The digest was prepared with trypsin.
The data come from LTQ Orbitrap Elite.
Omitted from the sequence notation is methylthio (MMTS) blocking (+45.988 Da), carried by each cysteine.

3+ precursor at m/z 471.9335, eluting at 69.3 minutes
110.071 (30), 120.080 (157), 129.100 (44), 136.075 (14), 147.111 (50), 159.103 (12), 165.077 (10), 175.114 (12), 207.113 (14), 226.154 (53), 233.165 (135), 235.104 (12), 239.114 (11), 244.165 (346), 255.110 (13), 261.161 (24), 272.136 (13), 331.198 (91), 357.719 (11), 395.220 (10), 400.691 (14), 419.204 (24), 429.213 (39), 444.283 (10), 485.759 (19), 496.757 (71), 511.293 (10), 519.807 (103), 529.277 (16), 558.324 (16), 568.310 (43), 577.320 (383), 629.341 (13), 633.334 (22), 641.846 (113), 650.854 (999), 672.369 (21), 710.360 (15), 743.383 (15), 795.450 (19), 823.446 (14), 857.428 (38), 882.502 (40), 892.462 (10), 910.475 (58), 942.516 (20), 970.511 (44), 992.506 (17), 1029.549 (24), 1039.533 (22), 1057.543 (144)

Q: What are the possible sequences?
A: IFDRPINNLSPK
How sure: 99%

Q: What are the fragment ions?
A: 120.080 immonium F; 147.111 y1; 226.154 y2-H2O; 233.165 a2; 244.165 y2; 261.161 b2; 272.136 internal-DR; 331.198 y3; 419.204 internal-FDR; 444.283 y4; 485.759 b8(2+); 511.293 y9-NH3(2+); 519.807 y9(2+); 558.324 y5; 568.310 y10-H2O(2+); 577.320 y10(2+); 629.341 b5; 641.846 y11-H2O(2+); 650.854 y11(2+); 672.369 y6; 882.502 y8; 942.516 a8; 970.511 b8

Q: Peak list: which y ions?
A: y1, y2, y3, y4, y5, y6, y8, y9, y10 and y11.

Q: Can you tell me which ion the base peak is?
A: The m/z 650.854 peak is y11(2+), meaning the last 11 residues (FDRPINNLSPK), charge 2+.

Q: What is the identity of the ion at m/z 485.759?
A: The peak at m/z 485.759 belongs to b8(2+), i.e. the first 8 residues (IFDRPINN), charge 2+.